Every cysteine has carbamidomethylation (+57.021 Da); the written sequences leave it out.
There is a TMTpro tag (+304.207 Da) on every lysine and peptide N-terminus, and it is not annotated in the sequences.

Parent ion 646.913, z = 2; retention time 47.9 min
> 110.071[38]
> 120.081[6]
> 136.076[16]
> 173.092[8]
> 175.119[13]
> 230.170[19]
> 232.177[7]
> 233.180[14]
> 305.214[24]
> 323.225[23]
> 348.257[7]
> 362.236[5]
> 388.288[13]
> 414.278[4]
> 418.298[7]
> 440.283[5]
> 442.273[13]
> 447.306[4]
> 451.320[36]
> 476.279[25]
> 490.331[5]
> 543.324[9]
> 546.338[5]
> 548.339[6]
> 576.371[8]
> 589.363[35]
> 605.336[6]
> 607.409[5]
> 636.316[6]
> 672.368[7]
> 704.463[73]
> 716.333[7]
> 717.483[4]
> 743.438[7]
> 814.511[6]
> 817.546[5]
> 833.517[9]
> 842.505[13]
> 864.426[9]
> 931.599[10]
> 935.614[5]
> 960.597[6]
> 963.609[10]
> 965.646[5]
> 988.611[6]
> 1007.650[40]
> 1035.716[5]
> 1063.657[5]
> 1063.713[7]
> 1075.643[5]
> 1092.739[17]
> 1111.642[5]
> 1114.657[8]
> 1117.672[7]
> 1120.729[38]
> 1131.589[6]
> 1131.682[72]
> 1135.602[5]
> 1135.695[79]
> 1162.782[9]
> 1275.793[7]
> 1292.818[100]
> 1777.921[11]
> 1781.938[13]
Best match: GNLPGVK (almost certain)
Modifications: only the fixed ones; Intensity explained: 34%; Backbone bonds with an ion: 6 of 6; Organism: Rattus norvegicus; Measured neutral mass: 1291.811 Da
Peak annotations: 305.21 whole tag; 362.24 b1+; 451.32 y1+; 476.28 b2+; 589.36 b3+; 607.41 y3+; 704.46 y4+; 743.44 b5+; 814.51 a6+; 817.55 y5+; 842.51 b6+; 1292.82 prec+

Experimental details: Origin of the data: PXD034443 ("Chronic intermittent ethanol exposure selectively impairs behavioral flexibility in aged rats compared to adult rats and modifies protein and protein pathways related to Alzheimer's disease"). The sample comes from Rattus norvegicus. Sample details: material: hippocampus; time: aged (70 weeks old at start); tmt mix: ethanol gavage and water gavage rats; fraction: 12. The protein sample was treated with trypsin for digestion. Instrument for these spectra: Q Exactive HF.